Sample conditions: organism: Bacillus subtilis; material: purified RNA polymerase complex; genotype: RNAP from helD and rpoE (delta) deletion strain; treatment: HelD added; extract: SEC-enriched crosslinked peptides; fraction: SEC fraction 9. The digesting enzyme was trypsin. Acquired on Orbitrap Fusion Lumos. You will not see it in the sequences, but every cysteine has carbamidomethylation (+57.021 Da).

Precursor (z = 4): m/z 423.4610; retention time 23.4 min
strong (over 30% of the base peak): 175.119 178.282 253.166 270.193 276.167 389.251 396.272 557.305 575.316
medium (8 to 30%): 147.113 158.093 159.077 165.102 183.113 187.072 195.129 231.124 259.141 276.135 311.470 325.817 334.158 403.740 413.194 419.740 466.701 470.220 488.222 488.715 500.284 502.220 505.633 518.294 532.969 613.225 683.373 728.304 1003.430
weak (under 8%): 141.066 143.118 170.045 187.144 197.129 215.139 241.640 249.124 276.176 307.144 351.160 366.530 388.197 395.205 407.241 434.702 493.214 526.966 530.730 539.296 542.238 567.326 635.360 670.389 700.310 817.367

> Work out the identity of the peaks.
y3	389.25
y5	575.32
y2	276.17
y1	175.12
y5-H2O	557.31
b8++	502.22
int(DA)	187.07
y4	518.29
b7++	466.70
int(DA-CO)	159.08
y4-H2O	500.28
y2-NH3	259.14
b2	276.14
b3	413.19
b7+++	311.47
y3++	195.13
y1-NH3	158.09
b8	1003.43
b4	542.24
int(HEK)	395.21
b8-H2O++	493.21
int(LT-CO)	187.14
int(LT-H2O)	197.13
b6	817.37
y6-H2O	670.39
int(LT)	215.14

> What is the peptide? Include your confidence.
FQHEKM(ox)DAIGELTR
Est. probability: 99%